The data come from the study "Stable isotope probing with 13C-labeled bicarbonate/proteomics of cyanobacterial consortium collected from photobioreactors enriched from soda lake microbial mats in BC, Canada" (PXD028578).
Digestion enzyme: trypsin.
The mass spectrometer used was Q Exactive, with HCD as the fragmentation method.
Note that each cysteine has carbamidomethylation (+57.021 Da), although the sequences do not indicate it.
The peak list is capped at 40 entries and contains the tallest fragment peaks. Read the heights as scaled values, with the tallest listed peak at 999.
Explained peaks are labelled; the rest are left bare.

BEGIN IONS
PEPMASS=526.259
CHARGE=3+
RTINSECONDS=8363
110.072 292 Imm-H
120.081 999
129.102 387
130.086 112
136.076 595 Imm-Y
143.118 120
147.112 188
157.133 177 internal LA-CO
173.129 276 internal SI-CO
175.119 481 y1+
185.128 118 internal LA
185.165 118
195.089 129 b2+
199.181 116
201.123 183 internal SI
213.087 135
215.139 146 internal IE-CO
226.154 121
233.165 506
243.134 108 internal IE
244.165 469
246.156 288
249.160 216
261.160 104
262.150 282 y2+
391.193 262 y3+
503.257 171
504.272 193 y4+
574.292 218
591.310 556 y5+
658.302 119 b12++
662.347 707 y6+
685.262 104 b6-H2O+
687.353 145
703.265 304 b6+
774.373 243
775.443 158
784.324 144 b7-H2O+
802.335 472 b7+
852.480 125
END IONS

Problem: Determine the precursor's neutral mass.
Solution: 1575.755 Da, i.e. (m/z − 1.00728) × 3.

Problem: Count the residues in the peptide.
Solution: Length: 14 residues.

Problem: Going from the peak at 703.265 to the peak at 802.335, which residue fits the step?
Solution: Observed difference: 99.070. Matching residue: valine (V). Residue mass: 99.068.

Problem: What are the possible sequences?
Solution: GHTYEDVLASIESR
Estimated confidence: 99%

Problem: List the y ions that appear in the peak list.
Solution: y1, y2, y3, y4, y5 and y6.

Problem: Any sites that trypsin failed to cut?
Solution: No, none.